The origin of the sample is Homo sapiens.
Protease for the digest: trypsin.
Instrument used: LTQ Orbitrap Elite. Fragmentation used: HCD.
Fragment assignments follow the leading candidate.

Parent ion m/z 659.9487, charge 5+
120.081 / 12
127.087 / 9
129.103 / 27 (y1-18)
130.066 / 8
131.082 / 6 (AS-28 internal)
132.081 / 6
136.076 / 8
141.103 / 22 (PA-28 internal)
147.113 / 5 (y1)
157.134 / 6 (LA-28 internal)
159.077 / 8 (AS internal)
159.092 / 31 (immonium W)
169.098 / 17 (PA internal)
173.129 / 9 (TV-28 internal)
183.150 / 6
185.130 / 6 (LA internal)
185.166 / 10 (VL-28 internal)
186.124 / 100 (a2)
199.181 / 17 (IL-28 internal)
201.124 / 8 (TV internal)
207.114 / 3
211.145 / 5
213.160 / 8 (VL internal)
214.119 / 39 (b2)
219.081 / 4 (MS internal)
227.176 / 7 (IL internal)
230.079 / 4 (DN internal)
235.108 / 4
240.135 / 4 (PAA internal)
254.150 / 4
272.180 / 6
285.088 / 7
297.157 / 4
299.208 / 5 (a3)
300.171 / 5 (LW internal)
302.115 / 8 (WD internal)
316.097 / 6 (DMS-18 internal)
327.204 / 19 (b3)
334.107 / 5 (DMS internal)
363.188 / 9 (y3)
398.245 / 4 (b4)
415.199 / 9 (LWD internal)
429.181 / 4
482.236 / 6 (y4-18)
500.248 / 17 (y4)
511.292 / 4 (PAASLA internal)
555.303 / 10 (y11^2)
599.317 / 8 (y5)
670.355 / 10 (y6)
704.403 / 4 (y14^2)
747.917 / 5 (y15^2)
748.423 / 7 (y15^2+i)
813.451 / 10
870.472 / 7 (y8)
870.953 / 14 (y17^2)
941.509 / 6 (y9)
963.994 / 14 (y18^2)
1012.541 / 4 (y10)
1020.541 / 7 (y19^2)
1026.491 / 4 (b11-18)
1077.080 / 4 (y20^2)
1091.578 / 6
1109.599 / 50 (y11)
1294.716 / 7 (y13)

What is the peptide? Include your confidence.
NVLASASADNTVILWDMSLGKPAASLAVHTDK (prob. 99%)

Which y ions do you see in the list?
y1, y3, y4, y5, y6, y8, y9, y10, y11, y13, y14, y15, y17, y18, y19 and y20.

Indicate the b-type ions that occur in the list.
b2, b3 and b4.

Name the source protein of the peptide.
Periodic tryptophan protein 1 homolog (PWP1, Q13610), residues 270 to 301.